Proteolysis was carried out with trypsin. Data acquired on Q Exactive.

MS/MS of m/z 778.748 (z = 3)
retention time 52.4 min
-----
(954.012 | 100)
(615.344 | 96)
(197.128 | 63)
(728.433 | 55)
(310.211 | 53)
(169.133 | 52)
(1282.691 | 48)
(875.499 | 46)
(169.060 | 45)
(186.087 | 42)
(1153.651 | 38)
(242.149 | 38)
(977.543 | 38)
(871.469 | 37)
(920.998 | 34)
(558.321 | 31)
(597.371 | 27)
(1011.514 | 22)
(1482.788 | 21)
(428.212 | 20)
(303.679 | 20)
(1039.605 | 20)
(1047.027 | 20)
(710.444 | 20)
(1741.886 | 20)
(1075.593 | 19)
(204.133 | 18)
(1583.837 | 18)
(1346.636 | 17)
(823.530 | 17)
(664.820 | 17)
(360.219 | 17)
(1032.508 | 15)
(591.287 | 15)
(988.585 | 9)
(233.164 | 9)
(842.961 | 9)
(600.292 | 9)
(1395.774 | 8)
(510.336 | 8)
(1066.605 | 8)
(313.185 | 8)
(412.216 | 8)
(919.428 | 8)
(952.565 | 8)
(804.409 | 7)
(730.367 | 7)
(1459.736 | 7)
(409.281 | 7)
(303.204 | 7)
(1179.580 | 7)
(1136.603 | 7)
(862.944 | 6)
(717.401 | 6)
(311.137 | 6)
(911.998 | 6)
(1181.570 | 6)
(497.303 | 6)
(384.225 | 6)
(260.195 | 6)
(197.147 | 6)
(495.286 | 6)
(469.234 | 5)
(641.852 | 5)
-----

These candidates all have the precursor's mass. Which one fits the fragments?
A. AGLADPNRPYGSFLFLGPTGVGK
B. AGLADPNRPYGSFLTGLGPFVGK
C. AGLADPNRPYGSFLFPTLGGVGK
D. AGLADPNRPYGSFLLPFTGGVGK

The answer is A.

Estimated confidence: 99%
Matched peaks:
204.133,y2
303.204,y3
360.219,y4
558.321,y6
615.344,y7
728.433,y8
875.499,y9
988.585,y10
954.012,y18^2
1011.514,y19^2
1047.027,y20^2
242.149,b3
313.185,b4
428.212,b5
600.292,b12^2
1346.636,b13
1459.736,b14
730.367,b14^2
1181.570,b12-18
591.287,b12-18^2
664.820,b13-18^2
412.216,int. PTGVG
Further peaks fit a co-eluting peptide: GQPVLVGTTSIENSELLSHLLK, charge 3, m/z 779.10; its peaks: b2 186.087, y2 260.195, y4 510.336, y5 597.371, y9 1039.605, y10 1153.651, y11 1282.691, y12 1395.774